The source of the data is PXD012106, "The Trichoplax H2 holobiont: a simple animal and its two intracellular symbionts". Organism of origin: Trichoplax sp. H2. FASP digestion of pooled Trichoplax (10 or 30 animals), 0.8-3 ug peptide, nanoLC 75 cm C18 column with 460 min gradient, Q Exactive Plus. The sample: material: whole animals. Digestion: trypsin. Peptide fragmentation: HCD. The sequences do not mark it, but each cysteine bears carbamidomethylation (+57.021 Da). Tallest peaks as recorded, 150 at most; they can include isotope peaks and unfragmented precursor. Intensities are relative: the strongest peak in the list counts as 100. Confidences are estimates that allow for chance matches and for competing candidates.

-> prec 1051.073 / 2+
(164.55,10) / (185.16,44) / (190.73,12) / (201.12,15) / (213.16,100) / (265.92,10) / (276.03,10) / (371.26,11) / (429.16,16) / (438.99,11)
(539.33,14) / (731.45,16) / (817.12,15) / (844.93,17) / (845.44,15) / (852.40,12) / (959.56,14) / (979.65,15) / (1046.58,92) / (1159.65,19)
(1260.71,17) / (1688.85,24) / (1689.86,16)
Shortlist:
1. VIISPTDDTISIDGVTSLVR 90%
Calculated mass: 2100.1314 Da
Intensity explained: 71%
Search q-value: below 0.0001
From protein: Uncharacterized protein (TRIADDRAFT_60571, B3S8K5)
Location: 865-884
Observed mass: 2100.131 Da
Labelled peaks: y7 (731.45), y9 +ID (959.56), y10 +S (1046.58), y11 +I (1159.65), y12 +T (1260.71), y16 (1688.85), y16²⁺ (844.93), b2 +VI (213.16), a2 (185.16), internal-IS (201.12), y16 13C (1689.86)